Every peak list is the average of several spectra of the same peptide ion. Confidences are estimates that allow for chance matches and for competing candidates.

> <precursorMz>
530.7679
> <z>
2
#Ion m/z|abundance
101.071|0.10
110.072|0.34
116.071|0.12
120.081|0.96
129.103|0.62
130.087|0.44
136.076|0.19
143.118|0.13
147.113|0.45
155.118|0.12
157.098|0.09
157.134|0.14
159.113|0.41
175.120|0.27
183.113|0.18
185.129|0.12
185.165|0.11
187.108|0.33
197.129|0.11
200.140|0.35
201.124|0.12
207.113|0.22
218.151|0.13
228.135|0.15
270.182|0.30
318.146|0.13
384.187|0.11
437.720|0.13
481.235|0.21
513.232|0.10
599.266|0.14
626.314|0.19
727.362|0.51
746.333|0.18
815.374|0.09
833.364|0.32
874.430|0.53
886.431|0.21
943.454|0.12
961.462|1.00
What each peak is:
961.462 → y9
120.081 → imm F
129.103 → y1-H2O
874.430 → y8
727.362 → y7
147.113 → y1
130.087 → y1-NH3
159.113 → a2
200.140 → y2-H2O
187.108 → b2
481.235 → y9^2
626.314 → y6
437.720 → y8^2
218.151 → y2
943.454 → y9-H2O
201.124 → y2-NH3
513.232 → y5
Putative IDs:
1. VSFTIESGAK with a sodium ion in place of a proton (+21.982 Da) (unlocalised) (99%)
From protein: Cold shock protein CspA (cspA, P0A9X9)

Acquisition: Taxon: Escherichia coli. Fragmentation = HCD.